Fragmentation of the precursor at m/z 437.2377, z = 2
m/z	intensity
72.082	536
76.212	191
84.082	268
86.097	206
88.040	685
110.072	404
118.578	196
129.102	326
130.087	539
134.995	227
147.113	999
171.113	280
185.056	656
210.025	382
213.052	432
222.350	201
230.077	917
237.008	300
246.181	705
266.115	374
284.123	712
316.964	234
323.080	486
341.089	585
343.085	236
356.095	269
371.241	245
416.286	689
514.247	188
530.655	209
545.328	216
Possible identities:
#1 DNVEAVVK - almost certain
Formula: C37H64N10O14; Explained intensity: 51%; Bond coverage: 5 of 7
Fragment assignments:
72.08  immonium V
84.08  immonium K-NH3
88.04  a1
129.10  y1-H2O
130.09  y1-NH3
147.11  y1
171.11  internal AV
213.05  b2-NH3
230.08  b2
246.18  y2
416.29  y4
545.33  y5

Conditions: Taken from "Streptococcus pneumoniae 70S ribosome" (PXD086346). Sample from Streptococcus pneumoniae TIGR4. The enzyme used for digestion was trypsin. Recorded on Q Exactive HF.